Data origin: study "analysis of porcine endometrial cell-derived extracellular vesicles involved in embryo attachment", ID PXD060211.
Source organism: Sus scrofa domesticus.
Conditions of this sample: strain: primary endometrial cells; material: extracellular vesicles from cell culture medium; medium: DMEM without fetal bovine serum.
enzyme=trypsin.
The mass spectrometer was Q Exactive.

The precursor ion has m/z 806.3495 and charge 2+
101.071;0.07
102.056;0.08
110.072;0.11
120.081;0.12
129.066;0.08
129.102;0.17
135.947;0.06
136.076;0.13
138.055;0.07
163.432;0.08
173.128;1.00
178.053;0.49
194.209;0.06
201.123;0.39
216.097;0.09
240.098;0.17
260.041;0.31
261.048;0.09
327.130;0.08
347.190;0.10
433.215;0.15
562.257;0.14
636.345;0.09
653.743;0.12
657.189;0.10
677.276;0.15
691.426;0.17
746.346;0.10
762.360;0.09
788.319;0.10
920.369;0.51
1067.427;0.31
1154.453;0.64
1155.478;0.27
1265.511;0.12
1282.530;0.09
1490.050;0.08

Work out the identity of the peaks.
433.22 y4, 562.26 y5, 677.28 y6, 920.37 y8, 1067.43 y9, 1282.53 y11, 201.12 b2, 788.32 y7-NH3, 1265.51 y11-NH3, 173.13 a2, 216.10 int QS, 101.07 Imm-Q, 102.06 Imm-E, 120.08 Imm-F

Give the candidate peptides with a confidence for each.
SIEQSFDQDESGNR
Probability: 99%

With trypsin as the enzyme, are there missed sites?
No.

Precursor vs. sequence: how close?
The deviation from the calculated m/z of 806.3477 is +2.2 ppm.